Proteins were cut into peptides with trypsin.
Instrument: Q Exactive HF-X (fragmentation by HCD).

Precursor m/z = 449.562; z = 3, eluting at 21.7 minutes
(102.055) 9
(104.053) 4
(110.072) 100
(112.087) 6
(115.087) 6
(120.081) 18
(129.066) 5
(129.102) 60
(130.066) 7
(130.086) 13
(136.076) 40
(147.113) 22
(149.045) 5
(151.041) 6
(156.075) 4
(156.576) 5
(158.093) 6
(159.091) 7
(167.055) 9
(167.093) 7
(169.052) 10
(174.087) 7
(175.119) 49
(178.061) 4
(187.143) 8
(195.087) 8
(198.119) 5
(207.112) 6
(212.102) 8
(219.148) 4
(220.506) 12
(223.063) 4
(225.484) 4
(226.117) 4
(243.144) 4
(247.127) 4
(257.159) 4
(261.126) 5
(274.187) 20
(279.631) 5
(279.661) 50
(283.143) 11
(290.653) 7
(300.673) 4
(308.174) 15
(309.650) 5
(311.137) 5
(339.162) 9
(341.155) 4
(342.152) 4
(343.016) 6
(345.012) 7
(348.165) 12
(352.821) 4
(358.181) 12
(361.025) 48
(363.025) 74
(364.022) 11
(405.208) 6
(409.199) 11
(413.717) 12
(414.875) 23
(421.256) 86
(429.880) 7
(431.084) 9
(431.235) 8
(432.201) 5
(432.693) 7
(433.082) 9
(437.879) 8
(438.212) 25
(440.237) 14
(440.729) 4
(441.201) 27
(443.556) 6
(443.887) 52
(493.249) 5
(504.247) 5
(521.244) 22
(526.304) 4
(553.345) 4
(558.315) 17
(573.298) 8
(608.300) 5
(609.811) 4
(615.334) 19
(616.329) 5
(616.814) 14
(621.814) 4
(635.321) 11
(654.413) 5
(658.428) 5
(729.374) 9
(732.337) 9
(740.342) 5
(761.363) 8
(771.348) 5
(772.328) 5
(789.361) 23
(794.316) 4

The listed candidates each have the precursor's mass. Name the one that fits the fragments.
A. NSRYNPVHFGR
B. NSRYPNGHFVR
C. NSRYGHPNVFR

B, which is NSRYPNGHFVR.

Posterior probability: 99%
Annotation:
- imm. H, 110.07
- imm. R-NH3, 112.09
- imm. F, 120.08
- imm. Y, 136.08
- y1-NH3, 158.09
- int GH-CO, 167.09
- a2, 174.09
- y1, 175.12
- int GH, 195.09
- int PN, 212.10
- y2-NH3, 257.16
- b4++, 261.13
- y2, 274.19
- y4++, 279.66
- y5++, 308.17
- b5++, 309.65
- b3-NH3, 341.16
- int GHF, 342.15
- b3, 358.18
- y7-NH3++, 405.21
- y7++, 413.72
- y3, 421.26
- precursor-H2O+++, 443.56
- precursor-NH3+++, 443.89
- a4, 493.25
- b4, 521.24
- y4, 558.32
- y9++, 573.30
- y10-NH3++, 608.30
- y5, 615.33
- y10++, 616.81
- y6, 729.37
- b6, 732.34
- a7, 761.36
- b7-H2O, 771.35
- b7-NH3, 772.33
- b7, 789.36